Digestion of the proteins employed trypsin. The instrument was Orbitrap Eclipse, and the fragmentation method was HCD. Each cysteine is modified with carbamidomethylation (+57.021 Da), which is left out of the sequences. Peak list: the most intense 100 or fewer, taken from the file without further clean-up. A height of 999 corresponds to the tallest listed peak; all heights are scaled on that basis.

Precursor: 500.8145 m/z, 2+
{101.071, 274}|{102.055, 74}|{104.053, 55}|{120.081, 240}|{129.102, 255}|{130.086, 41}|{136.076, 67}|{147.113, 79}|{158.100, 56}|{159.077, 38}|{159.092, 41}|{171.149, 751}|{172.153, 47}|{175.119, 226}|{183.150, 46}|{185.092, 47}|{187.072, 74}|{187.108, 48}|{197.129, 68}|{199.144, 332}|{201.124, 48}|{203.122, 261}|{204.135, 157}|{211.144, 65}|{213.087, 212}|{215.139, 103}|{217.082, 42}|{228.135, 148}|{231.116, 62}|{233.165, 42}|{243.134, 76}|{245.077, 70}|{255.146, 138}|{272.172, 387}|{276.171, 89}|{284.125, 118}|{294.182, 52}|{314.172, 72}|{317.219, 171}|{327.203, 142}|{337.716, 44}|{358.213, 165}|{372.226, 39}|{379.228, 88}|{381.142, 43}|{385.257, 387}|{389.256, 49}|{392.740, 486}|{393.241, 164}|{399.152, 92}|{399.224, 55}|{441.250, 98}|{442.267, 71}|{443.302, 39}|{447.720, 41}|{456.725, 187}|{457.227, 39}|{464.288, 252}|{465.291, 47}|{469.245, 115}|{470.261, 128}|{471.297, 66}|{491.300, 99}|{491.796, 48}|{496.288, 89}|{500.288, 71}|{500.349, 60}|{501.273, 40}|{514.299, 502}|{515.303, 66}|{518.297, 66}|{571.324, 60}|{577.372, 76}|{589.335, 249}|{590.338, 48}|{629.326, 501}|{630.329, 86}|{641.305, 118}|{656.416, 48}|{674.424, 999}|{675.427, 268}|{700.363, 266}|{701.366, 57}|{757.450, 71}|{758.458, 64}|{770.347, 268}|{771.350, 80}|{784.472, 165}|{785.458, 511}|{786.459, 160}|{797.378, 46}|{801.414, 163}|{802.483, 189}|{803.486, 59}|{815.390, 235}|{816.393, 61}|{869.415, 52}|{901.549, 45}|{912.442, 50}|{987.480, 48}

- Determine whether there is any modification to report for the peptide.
  No, none to report.

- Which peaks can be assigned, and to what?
  y1 +K 147.113
y2 +G 204.135
y3 +L 317.219
y4 +F 464.288
y5 +I 577.372
y6 +P 674.424
y6++ 337.716
y7 +Q 802.483
y8 +V 901.549
b2 +VV 199.144
b3 +Q 327.203
y1-H2O 129.102
y1-NH3 130.086
y2-NH3 187.108
y7-NH3 785.458
a2 171.149
int PIF 358.213
int PIFL 471.297
imm(Q) 101.071
imm(F) 120.081
a2 iso1 172.153
y4 iso1 465.291
y6 iso1 675.427
y7-NH3 iso1 786.459
y7 iso1 803.486

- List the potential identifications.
  VVQPIFLGK
Confidence: secure, 99%
Competing matches: none
Likely co-fragmented peptide: FKLEAPDADELPR (3+), giving y1 175.119, y2 272.172, b2 276.171, y3 385.257, b3 389.256, y4 514.299, b4 518.297, b5 589.335, y5 629.326, y6 700.363, b7 801.414, y7 815.390, y8 912.442, b9 987.480